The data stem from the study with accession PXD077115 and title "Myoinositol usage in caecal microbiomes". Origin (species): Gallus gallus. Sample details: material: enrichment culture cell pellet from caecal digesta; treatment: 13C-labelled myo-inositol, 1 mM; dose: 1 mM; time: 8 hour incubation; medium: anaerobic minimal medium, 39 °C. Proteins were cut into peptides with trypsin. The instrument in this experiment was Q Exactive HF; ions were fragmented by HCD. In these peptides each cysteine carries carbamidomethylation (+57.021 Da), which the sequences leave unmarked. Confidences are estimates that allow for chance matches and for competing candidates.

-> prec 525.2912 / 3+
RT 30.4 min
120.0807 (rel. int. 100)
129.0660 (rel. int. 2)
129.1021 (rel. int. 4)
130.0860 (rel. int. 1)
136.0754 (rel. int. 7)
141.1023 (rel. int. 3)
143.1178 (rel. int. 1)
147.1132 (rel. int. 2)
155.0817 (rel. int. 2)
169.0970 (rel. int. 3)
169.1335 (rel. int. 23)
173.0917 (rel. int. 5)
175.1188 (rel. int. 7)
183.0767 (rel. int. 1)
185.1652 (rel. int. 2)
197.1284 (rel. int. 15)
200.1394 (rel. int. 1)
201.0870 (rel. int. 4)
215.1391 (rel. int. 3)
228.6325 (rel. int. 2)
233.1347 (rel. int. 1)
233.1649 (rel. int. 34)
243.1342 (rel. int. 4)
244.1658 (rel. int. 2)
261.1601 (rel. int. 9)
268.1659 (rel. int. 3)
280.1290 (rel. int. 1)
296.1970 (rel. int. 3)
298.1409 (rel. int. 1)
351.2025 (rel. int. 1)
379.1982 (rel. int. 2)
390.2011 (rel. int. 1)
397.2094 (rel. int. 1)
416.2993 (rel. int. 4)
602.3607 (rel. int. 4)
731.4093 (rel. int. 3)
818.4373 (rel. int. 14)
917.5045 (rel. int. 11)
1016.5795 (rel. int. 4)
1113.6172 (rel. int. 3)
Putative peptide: FLEAPVVSEADKLR (near certain, 99%)
Elemental formula: C71H116N18O22; Calculated monoisotopic mass: 1572.8512 Da; Precursor mass error: +0.4 ppm; Share of listed intensity explained: 90%; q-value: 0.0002; Precursor neutral mass: 1572.852 Da; Order taken from the database: F1-L2, A10-D11, K12-L13
Ion assignments: 120.0807 is F immonium | 141.1023 is int. AP-CO | 169.0970 is int. AP | 169.1335 is int. PV-CO | 173.0917 is int. EA-CO | 175.1188 is y1 | 183.0767 is int. EA-H2O | 197.1284 is int. PV | 200.1394 is y3-NH3^2+ | 201.0870 is int. EA | 215.1391 is int. LE-CO | 233.1649 is a2 | 243.1342 is int. LE | 261.1601 is b2 | 268.1659 is int. APV | 280.1290 is int. EAP-H2O | 296.1970 is int. PVV | 298.1409 is int. EAP | 390.2011 is b3 | 397.2094 is int. EAPV | 416.2993 is y3 | 602.3607 is y5 | 731.4093 is y6 | 818.4373 is y7 | 917.5045 is y8 | 1016.5795 is y9 | 1113.6172 is y10